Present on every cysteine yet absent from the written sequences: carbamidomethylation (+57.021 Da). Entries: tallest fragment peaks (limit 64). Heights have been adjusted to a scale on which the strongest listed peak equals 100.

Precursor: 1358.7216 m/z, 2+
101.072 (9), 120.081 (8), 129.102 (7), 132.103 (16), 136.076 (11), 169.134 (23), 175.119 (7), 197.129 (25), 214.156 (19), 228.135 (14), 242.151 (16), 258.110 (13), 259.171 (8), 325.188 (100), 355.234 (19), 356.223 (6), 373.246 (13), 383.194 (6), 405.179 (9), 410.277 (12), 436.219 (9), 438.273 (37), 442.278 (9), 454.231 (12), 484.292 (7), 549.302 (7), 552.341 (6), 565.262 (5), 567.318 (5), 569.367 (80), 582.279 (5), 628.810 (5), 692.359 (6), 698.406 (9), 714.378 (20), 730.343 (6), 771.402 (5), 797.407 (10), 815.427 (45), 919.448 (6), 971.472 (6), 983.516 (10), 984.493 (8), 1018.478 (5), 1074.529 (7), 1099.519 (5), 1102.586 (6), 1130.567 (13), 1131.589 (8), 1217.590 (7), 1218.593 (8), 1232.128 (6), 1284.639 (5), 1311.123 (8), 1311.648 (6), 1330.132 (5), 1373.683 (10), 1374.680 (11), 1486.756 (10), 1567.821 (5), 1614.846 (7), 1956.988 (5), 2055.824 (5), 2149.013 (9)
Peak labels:
132.103  y1+
373.246  y3+
569.367  y5+
698.406  y6+
1102.586  y9+
484.292  b4+
714.378  b6+
815.427  b7+
983.516  b9+
1130.567  b10+
1373.683  b13+
1614.846  b15+
1074.529  b19++
355.234  y3-H2O+
356.223  y3-NH3+
552.341  y5-NH3+
567.318  b5-H2O+
797.407  b7-H2O+
628.810  b12-H2O++
1284.639  b23-NH3++
325.188  int(PVQ)
405.179  int(QFE)
438.273  int(PVQI)
454.231  int(QEPV)
101.072  immonium Q
120.081  immonium F
1374.680  b13+ isotope
Top hit: EVVRTETPAFSGVLQFEQEPVQIL [0.90]
Theoretical neutral mass: 2715.4119 Da; Error: +6.1 ppm; Intensity explained: 60%; Bonds covered: 11 of 23; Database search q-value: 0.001

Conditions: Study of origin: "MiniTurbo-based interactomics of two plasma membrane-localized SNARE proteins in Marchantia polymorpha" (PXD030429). In terms of species, the sample is from Marchantia polymorpha. The proteins had been digested by trypsin. Instrument = Q Exactive; fragmentation = HCD.